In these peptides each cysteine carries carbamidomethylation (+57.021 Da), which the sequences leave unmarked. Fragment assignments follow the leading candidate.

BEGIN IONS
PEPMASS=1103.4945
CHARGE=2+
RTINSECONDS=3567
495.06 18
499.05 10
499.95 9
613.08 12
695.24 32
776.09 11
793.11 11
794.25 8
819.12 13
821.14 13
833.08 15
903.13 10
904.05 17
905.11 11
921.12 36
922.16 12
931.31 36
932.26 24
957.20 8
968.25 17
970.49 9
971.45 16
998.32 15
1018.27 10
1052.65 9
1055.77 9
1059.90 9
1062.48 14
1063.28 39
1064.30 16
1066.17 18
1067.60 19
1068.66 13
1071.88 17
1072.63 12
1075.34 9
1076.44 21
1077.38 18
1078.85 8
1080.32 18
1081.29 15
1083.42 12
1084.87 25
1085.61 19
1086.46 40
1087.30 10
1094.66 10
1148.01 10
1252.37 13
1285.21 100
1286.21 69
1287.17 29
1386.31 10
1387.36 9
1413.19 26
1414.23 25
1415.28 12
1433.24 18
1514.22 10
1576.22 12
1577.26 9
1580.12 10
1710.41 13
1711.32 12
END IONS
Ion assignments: 821.14 y(7); 968.25 y(8) +F; 1285.21 y(11) +PGY; 1413.19 y(13) +GA; 1576.22 y(14) +Y; 793.11 b(6); 921.12 b(8) +GA; 1018.27 b(9) +P; 1075.34 b(10) +G; 499.05 b(4)-H2O; 613.08 b(5)-NH3; 776.09 b(6)-NH3; 833.08 b(7)-NH3; 903.13 b(8)-H2O; 904.05 b(8)-NH3; 905.11 b(8)-NH3 iso1; 922.16 b(8) iso1; 1286.21 y(11) iso1; 1414.23 y(13) iso1; 1577.26 y(14) iso1
Top hit: QMQELYGAPGYFSEAETER (very likely)
Mods: none; Calculated monoisotopic mass: 2204.9684 Da; Mass error: +2.7 ppm; Bonds covered: 7 of 18; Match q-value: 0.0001

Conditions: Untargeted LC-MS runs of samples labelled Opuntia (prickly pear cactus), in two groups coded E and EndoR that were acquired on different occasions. Peptides were produced with trypsin as the protease. These are CID spectra. Low-resolution MS/MS; allow 0.5 m/z on fragment masses.